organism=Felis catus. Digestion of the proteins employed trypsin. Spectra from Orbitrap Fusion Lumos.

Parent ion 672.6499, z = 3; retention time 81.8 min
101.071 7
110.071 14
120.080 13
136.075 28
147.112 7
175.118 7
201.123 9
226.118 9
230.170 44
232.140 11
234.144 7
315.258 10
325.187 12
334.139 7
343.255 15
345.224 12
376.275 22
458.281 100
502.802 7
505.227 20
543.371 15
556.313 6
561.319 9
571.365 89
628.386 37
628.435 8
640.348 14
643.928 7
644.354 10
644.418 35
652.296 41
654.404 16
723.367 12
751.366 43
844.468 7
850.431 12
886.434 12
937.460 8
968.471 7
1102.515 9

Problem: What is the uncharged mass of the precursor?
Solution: Subtract 1.00728 from the m/z and multiply the result by 3: 2014.928 Da.

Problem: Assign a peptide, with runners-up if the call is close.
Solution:
1) (tmt)-DC(cam)FVVSEGANTM(ox)DIGR - 99%

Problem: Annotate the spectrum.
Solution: 230.170 -> tag ion | 751.366 -> b4 | 652.296 -> b3 | 505.227 -> b2 | 120.080 -> F immonium | 886.434 -> y9-64 | 345.224 -> y3 | 850.431 -> b5 | 723.367 -> a4 | 232.140 -> y2 | 1102.515 -> y11-64 | 937.460 -> b6 | 175.118 -> y1

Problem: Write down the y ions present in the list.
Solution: y1, y2 and y3.

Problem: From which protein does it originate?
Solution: 2-hydroxyacyl-CoA lyase (HACL1, A0ABI7ZXF7), residues 394 to 409.

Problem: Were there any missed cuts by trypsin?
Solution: The peptide contains none.

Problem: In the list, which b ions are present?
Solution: b2, b3, b4, b5 and b6.